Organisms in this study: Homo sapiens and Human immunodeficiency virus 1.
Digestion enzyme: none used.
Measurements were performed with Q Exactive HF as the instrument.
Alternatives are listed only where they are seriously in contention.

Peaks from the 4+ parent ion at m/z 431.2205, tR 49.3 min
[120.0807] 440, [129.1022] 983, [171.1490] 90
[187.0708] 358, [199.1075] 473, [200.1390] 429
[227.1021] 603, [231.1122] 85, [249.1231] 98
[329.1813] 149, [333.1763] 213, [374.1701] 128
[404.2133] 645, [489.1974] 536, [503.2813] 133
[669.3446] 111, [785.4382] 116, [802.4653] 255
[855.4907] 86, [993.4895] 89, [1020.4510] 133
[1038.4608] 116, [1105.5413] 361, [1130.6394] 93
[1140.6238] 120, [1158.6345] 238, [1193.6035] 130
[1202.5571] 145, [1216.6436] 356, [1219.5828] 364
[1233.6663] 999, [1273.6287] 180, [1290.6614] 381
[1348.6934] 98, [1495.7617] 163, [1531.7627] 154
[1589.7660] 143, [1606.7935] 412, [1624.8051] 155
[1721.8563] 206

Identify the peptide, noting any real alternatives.
1) PEFDGKRFQNVAKEG | near certain, 99%

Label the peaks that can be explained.
* 120.08 = Imm-F
* 187.07 = y2-H2O
* 199.11 = a2
* 200.14 = internal AK
* 227.10 = b2
* 329.18 = internal AKE
* 333.18 = y3
* 374.17 = b3
* 404.21 = y4
* 489.20 = b4
* 503.28 = y5
* 1105.54 = b9
* 1158.63 = y10-H2O
* 1202.56 = b10-NH3
* 1216.64 = y11-NH3
* 1219.58 = b10
* 1233.67 = y11
* 1348.69 = y12
* 1495.76 = y13
* 1606.79 = y14-H2O
* 1624.81 = y14
* 1721.86 = p

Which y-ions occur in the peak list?
y3, y4, y5, y11, y12, y13 and y14.

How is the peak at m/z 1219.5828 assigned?
The signal at m/z 1219.5828 is annotated b10: the first 10 residues (PEFDGKRFQN), charge 1+.

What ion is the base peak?
The ion at m/z 1233.6663 is y11, corresponding to the last 11 residues (GKRFQNVAKEG), charge 1+.

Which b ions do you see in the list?
b2, b3, b4, b9 and b10.